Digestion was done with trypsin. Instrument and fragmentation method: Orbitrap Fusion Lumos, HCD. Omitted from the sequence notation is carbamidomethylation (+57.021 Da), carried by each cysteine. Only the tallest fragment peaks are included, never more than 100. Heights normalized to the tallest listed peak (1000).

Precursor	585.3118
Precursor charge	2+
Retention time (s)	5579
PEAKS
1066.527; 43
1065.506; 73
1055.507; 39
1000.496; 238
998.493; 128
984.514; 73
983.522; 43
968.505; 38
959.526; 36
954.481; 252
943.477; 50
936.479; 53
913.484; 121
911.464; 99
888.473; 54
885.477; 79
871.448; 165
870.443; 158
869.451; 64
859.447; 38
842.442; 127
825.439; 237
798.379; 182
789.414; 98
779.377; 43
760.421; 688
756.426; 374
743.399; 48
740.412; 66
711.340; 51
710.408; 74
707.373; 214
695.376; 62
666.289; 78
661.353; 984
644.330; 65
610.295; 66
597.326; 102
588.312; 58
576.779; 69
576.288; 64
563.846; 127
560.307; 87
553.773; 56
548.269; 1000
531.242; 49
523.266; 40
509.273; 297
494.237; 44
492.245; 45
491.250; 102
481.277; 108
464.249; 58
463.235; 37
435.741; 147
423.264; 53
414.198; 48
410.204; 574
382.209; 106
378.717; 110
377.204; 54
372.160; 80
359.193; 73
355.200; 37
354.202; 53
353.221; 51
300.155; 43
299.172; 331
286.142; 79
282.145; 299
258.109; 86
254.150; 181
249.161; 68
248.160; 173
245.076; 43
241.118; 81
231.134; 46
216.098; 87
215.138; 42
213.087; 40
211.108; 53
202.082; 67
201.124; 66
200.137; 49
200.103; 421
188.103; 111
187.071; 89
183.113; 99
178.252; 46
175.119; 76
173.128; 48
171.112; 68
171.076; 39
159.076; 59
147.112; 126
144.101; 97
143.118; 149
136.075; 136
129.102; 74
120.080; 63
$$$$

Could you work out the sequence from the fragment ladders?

Precursor m/z 585.3118, charge 2+, neutral mass 1168.609 Da.

The y ions, taken from the C-terminus, build up from water plus a proton (19.018):
y1 147.112: +128.094 = K
y2 248.160: +101.048 = T
y3 377.204: +129.044 = E
y4 491.250: +114.046 = N
y5 548.269: +57.019 = G
y6 661.353: +113.084 = L/I
y7 760.421: +99.068 = V
y8 888.473: +128.052 = Q
y9 959.526: +71.053 = A
From the last y ion up to MH+: 210.09 = an unresolved gap

Here is the b series, read from the N-terminus and starting from a proton (1.007):
b ion 211.108: +210.101 = an unresolved gap
b ion 282.145: +71.037 = A
b ion 410.204: +128.059 = Q
b ion 509.273: +99.069 = V

Partial sequence: (210.101 Da)AQVLGNETK. I and L are not distinguished.

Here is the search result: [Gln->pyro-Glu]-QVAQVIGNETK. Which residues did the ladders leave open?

[Gln->pyro-Glu]-QV accounts for the 210.101 gap (calc. 210.100).
Whole peptide: calculated 1168.609 Da, measured 1168.609.

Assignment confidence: very strong, 99%
Ions assigned: y5 (548.269); y6 (661.353); y7 (760.421); b4 (410.204); internal AQ (200.103); internal VAQ (299.172); b3 (282.145); b5 (509.273); a3 (254.150); y2 (248.160); y8-NH3 (871.448); internal VA-CO (143.118); y8-H2O^2 (435.741); y1 (147.112); a5 (481.277); a4 (382.209); y4 (491.250); a2 (183.113); y1-H2O (129.102); y3-H2O (359.193); internal VA (171.112); y6-NH3 (644.330); y3 (377.204); y8 (888.473); b2 (211.108); y5-NH3 (531.242); y7-NH3 (743.399); internal IGNE (414.198); y2-NH3 (231.134); b5-NH3 (492.245); y9 (959.526)